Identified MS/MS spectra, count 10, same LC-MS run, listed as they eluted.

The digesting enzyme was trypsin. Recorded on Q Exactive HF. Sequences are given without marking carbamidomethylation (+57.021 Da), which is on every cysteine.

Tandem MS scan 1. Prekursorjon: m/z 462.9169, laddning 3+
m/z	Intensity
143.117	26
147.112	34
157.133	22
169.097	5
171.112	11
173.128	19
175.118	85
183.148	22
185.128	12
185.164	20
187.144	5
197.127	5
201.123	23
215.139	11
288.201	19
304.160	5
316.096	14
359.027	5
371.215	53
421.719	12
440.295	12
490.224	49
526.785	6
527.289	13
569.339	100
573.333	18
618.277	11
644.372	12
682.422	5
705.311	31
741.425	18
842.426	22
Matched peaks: 143.117 = internal-AV-CO; 171.112 = internal-AV; 173.128 = internal-LS-CO; 175.118 = y1; 201.123 = internal-LS; 304.160 = y2; 440.295 = b4; 490.224 = y4; 569.339 = b5; 618.277 = y5; 682.422 = b6; 705.311 = y6
Candidate peptides:
- RAVIELSQGEER (95%)
Mods: none; Calculated mass: 1385.7263 Da

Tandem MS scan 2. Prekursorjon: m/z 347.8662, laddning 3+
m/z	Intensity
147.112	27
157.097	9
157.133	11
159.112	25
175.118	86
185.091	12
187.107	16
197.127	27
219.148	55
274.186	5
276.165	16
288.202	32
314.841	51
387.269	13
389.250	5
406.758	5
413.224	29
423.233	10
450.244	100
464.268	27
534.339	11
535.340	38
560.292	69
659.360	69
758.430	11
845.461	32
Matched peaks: 157.097 = internal-PS-CO; 159.112 = internal-SV-CO; 175.118 = y1; 185.091 = internal-PS; 187.107 = internal-SV; 197.127 = b2; 276.165 = y2; 314.841 = y8³⁺; 413.224 = y3; 423.233 = y7²⁺; 560.292 = y4; 659.360 = y5; 758.430 = y6; 845.461 = y7
Candidate peptides:
- VPSVVFHTR (99%)
Mods: none; Calculated mass: 1040.5767 Da

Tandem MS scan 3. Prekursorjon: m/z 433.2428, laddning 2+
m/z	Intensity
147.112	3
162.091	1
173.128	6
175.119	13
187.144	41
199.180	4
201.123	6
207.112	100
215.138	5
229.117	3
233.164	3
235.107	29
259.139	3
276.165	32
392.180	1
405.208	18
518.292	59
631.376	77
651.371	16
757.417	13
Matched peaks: 175.119 = y1; 207.112 = a2; 235.107 = b2; 259.139 = y2-NH3; 276.165 = y2; 405.208 = y3; 518.292 = y4; 631.376 = y5
Candidate peptides:
- SFILETR (85%)
Mods: none; Calculated mass: 864.4705 Da

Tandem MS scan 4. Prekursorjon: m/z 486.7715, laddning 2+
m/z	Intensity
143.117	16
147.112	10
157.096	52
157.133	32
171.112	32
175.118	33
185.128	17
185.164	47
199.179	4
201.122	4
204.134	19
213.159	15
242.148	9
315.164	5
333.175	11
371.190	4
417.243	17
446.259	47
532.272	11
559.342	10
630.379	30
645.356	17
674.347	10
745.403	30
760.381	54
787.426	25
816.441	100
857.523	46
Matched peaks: 143.117 = internal-VA-CO; 147.112 = y1; 157.096 = b2; 157.133 = internal-AI-CO; 171.112 = internal-VA; 185.128 = internal-AI; 204.134 = y2; 315.164 = y3-H2O; 333.175 = y3; 371.190 = internal-ADAI; 446.259 = y4; 559.342 = y5; 630.379 = y6; 745.403 = y7; 816.441 = y8
Candidate peptides:
- GVADAILEGK (99%)
Mods: none; Calculated mass: 971.5288 Da

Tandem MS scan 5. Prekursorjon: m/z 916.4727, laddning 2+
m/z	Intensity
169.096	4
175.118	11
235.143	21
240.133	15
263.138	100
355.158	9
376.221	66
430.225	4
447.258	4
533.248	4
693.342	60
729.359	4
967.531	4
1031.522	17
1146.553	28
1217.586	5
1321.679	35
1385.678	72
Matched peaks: 169.096 = internal-AP; 175.118 = y1; 235.143 = a2; 240.133 = internal-APA; 263.138 = b2; 355.158 = internal-PAAD; 376.221 = b3; 447.258 = b4; 533.248 = y5; 693.342 = y15²⁺; 967.531 = y11-CH4SO; 1031.522 = y11; 1146.553 = y12; 1217.586 = y13; 1321.679 = y15-CH4SO; 1385.678 = y15
Candidate peptides:
- VYIAPAADGTGVIAGGPM(+15.99)R (90%)
Mods: oxidation on M18; Calculated mass: 1830.9298 Da

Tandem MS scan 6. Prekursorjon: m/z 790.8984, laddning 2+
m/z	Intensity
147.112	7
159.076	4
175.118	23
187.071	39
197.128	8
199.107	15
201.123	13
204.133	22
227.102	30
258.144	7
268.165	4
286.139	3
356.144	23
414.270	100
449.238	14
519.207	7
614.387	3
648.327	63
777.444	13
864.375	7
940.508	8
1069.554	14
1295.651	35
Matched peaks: 147.112 = y1; 159.076 = a2; 187.071 = b2; 197.128 = internal-VP; 199.107 = internal-PE-CO; 201.123 = internal-TV; 204.133 = y2; 227.102 = internal-PE; 258.144 = a3; 268.165 = internal-PIG; 286.139 = b3; 356.144 = internal-PEE; 414.270 = y4; 519.207 = internal-PEEY; 614.387 = y6; 648.327 = y11²⁺; 777.444 = y7; 940.508 = y8; 1069.554 = y9; 1295.651 = y11
Candidate peptides:
- GEVPEEYYTVPIGK (99%)
Mods: none; Calculated mass: 1579.7770 Da

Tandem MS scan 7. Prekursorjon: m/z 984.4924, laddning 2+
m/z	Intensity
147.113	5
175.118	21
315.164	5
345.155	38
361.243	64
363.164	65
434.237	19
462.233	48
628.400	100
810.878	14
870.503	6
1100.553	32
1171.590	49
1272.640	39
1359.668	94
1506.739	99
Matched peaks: 147.113 = y1; 315.164 = internal-SQV; 345.155 = b3-H2O; 361.243 = y3; 363.164 = b3; 434.237 = a4; 462.233 = b4; 628.400 = y6; 870.503 = y8; 1100.553 = y10; 1171.590 = y11; 1272.640 = y12; 1359.668 = y13; 1506.739 = y14
Candidate peptides:
- FSQVFSTADDNQPAVTIK (99%)
Mods: none; Calculated mass: 1966.9636 Da

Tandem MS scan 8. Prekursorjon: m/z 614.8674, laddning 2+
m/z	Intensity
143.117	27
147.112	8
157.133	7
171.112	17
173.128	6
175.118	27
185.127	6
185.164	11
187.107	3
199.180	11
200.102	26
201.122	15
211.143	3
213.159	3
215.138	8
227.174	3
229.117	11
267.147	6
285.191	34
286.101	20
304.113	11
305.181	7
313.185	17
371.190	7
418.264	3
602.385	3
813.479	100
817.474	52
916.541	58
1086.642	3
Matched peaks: 147.112 = y1; 200.102 = b3; 201.122 = y2-NH3; 285.191 = a4; 305.181 = y3; 313.185 = b4; 418.264 = y4; 602.385 = y6; 817.474 = y8; 916.541 = y9; 1086.642 = y11
Candidate peptides:
- AAGLVSQLALSAK (99%)
Mods: none; Calculated mass: 1227.7187 Da

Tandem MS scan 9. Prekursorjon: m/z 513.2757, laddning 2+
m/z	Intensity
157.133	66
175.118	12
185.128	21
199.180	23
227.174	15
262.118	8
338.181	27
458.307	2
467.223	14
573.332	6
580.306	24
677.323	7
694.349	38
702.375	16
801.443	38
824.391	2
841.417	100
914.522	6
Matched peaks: 157.133 = a2; 175.118 = y1; 185.128 = b2; 262.118 = internal-FN; 338.181 = y2; 467.223 = y3; 580.306 = y4; 677.323 = y5-NH3; 694.349 = y5; 824.391 = y6-NH3; 841.417 = y6
Candidate peptides:
- ALFNLEYR (99%)
Mods: none; Calculated mass: 1024.5342 Da

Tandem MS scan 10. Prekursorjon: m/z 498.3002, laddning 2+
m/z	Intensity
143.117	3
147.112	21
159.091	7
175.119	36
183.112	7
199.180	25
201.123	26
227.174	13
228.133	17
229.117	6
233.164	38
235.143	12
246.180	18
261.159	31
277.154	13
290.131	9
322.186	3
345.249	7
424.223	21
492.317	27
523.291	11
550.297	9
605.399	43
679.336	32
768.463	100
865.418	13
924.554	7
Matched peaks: 147.112 = y1; 228.133 = b3; 233.164 = internal-LF-CO; 246.180 = y2; 261.159 = internal-LF; 277.154 = internal-YL; 345.249 = y3; 424.223 = internal-YLF; 492.317 = y4; 523.291 = internal-VYLF; 605.399 = y5; 768.463 = y6; 924.554 = y8
Candidate peptides:
- AGVYLFVVK (99%)
Mods: none; Calculated mass: 994.5852 Da